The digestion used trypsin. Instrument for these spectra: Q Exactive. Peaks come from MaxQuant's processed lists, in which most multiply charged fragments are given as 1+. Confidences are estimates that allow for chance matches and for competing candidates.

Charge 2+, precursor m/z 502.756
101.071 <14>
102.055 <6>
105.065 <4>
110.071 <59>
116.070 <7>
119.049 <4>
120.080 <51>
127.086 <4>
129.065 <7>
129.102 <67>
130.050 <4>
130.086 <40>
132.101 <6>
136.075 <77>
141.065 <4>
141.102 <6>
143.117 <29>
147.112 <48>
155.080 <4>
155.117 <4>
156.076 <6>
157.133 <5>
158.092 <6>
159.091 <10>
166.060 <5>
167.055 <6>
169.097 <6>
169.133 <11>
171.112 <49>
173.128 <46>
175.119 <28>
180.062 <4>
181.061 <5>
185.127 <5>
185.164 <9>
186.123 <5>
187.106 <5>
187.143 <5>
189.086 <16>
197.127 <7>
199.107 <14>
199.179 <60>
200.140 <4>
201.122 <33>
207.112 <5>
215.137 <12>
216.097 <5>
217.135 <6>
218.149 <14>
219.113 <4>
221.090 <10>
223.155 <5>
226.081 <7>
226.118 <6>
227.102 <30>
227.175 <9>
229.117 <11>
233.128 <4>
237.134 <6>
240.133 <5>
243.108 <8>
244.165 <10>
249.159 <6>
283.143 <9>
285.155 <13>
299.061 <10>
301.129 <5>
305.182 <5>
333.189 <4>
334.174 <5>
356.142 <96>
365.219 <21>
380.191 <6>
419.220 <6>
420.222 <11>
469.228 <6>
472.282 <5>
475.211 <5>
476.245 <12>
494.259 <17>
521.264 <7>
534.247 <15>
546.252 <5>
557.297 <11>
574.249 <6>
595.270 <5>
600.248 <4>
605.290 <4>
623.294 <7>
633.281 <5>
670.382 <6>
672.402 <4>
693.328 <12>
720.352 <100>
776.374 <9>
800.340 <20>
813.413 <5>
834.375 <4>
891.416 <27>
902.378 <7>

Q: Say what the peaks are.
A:
  102.06 imm. E
  120.08 imm. F
  129.10 y1-H2O
  130.09 y1-NH3
  143.12 a2
  147.11 y1
  171.11 b2
  200.14 y2-H2O
  201.12 y2-NH3
  218.15 y2
  285.16 b3
  356.14 internal PEE
  365.22 y3
  476.25 y4-H2O
  494.26 y4
  574.25 internal PEEFA
  605.29 y5-H2O
  623.29 y5
  720.35 y6
  891.42 y8

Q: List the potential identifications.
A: LGNPEEFAK
Assignment confidence: firm, 99%
Other candidates: n/a

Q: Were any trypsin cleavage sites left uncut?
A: No.

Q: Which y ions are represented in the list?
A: y1, y2, y3, y4, y5, y6 and y8.

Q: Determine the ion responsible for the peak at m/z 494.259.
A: m/z 494.259 is due to y4, that is, the last 4 residues (EFAK), charge 1+.